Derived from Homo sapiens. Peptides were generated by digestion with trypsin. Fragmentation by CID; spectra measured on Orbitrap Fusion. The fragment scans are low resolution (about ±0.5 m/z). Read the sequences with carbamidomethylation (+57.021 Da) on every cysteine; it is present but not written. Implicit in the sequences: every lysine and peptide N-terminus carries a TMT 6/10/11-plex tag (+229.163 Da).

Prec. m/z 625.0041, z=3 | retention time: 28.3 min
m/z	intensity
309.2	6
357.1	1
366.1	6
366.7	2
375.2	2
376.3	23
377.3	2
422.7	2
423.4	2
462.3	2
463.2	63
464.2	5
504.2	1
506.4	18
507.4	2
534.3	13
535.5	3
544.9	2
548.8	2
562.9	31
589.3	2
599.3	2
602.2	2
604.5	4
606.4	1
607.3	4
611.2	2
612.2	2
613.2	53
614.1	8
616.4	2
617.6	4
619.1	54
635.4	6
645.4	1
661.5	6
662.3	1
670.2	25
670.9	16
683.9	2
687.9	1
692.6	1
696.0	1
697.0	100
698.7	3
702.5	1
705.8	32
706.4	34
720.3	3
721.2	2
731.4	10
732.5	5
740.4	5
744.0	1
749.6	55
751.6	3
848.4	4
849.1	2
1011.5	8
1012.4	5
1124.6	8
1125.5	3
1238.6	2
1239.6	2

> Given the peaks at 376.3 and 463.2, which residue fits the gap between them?
A difference of 86.9 is observed; it matches serine (S), residue mass 87.0.

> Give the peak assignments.
y(1)+ 376.3
y(2)+ 463.2
y(3)+ 534.3
y(4)+ 635.4
y(5)++ 375.2
b(3)+ 589.3
b(4)+ 720.3
b(5)+ 848.4
b(6)+ 1011.5
b(6)++ 506.4
b(7)+ 1124.6
b(7)++ 562.9
b(8)+ 1238.6
b(9)++ 670.2
b(10)++ 705.8
y(5)-H2O+ 731.4
b(9)-H2O++ 661.5
b(10)-H2O++ 697.0
b(11)-H2O++ 740.4
b(11)++ or y(5)+ 749.6
prec-H2O+++ 619.1
y(1)+ 13C 377.3
y(2)+ 13C 464.2
y(3)+ 13C 535.5
b(4)+ 13C 721.2
b(6)+ 13C 1012.4
b(7)+ 13C 1125.5
b(8)+ 13C 1239.6

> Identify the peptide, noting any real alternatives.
{"EMVMQYINTASK": "99%"}

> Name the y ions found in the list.
y1, y2, y3, y4 and y5.

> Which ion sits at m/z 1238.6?
What appears at m/z 1238.6 is b(8)+, namely the first 8 residues (EMVMQYIN), charge 1+.

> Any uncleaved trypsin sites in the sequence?
Zero.